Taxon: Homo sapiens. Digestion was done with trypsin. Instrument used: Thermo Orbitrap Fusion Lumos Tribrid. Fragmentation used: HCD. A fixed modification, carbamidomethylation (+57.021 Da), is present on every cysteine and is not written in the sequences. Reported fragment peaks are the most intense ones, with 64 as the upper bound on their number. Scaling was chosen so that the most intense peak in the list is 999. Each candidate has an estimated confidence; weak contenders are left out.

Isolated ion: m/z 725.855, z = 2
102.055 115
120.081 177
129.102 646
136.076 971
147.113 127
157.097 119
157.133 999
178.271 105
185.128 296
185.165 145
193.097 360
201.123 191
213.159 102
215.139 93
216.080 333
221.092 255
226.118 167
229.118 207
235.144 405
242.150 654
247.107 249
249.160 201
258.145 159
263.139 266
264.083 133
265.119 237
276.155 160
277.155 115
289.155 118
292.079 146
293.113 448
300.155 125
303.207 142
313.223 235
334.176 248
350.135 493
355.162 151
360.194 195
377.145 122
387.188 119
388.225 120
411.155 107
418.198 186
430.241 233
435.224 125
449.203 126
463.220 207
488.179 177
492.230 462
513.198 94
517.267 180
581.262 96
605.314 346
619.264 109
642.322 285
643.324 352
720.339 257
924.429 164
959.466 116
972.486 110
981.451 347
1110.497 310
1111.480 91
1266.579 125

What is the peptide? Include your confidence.
AIGVEGGFDLSEEK
P(correct): 99%
Also possible: n/a

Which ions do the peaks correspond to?
157.13 = a2, 242.15 = b3, 129.10 = y1-H2O, 492.23 = y4, 981.45 = y9, 605.31 = y5, 1110.50 = y10, 185.13 = b2, 720.34 = y6, 463.22 = int. FDLS, 120.08 = F immonium, 924.43 = y8, 276.16 = y2, 258.15 = y2-H2O, 147.11 = y1, 1266.58 = y12, 377.15 = int. GGFD, 387.19 = y3-H2O, 102.06 = E immonium

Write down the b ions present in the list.
b2 and b3.

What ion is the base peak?
The peak at m/z 157.133 is the ion a2, which here means the first 2 residues (AI), charge 1+, minus CO.

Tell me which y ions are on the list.
y1, y2, y4, y5, y6, y8, y9, y10 and y12.